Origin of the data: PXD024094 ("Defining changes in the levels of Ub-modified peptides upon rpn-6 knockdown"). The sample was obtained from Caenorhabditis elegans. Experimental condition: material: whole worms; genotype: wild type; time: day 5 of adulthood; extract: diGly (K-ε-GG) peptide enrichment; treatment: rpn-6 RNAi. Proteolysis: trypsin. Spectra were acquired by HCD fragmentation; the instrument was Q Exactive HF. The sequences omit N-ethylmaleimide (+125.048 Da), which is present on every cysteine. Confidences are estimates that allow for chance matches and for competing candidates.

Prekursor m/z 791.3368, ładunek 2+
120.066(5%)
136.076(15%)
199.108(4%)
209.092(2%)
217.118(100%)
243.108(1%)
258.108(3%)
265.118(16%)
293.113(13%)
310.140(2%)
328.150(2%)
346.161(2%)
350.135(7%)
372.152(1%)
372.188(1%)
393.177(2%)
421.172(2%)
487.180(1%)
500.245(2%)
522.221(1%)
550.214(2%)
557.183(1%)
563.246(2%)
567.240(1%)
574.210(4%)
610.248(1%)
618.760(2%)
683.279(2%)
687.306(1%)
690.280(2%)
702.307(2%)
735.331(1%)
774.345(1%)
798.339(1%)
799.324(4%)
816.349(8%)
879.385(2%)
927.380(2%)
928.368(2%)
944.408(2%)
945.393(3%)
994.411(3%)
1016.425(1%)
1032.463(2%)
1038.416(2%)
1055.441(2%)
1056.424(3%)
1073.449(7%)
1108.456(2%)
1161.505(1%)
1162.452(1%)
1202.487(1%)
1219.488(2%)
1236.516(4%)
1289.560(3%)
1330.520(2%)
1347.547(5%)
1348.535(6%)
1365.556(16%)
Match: YEGAEK[+114.0429]SDNQEPT (secure)
Mods: a diglycine remnant of ubiquitin on K6
Theoretical neutral mass: 1580.6591 Da
Intensity explained: 80%
Bonds covered: 10 of 12
From protein: Vitellogenin-6 (vit-6, P18948)
Protein positions: 166-178
Taxon: Caenorhabditis elegans
Peptide ends: one end was not made by the enzyme
Fragment annotation: y2 217.118; a2 265.118; b11 1365.556; Imm-Y 136.076; b2 293.113; b3 350.135; b11-NH3 1348.535; y1 120.066; b11-H2O 1347.547; y2-H2O 199.108; b10 1236.516; b8 994.411; y11 1289.560; internal QE 258.108; b10-NH3 1219.488; b9 1108.456; b4 421.172; b5 550.214; a4 393.177; b11^2 683.279; internal GAEK[+114.0429] 500.245; b7 879.385; b10^2 618.760; y3 346.161; y3-H2O 328.150; y8 1032.463; internal NQ 243.108; internal DNQE 487.180; y9 1161.505; a5 522.221; internal EK[+114.0429] 372.188; b6-H2O 774.345; internal NQE 372.152; b10-NH3^2 610.248